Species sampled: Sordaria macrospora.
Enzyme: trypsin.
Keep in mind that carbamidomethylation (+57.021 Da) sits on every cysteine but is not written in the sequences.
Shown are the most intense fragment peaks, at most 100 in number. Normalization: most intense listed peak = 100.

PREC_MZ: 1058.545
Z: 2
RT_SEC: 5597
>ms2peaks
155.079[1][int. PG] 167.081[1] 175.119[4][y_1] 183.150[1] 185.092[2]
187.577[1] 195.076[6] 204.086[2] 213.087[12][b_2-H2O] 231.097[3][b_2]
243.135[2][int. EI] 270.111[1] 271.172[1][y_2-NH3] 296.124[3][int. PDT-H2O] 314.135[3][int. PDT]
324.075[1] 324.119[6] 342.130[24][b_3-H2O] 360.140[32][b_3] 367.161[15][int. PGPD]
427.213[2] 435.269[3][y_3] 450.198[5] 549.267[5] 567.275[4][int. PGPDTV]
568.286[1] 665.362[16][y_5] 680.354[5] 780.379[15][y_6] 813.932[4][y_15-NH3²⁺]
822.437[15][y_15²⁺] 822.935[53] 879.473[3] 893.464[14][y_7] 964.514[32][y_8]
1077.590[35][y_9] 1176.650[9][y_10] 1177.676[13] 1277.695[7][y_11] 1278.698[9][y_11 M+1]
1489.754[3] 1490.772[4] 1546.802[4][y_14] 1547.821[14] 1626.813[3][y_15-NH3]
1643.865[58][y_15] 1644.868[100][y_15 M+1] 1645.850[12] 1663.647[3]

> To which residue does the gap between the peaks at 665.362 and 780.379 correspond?
The step is 115.017; aspartate (D) has residue mass 115.027 and matches it.

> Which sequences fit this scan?
ETEIPGPDTVIAIDTEFIR, 0.99

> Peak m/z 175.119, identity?
The peak at m/z 175.119 is assigned to y_1, which represents the last residue (R), charge 1+.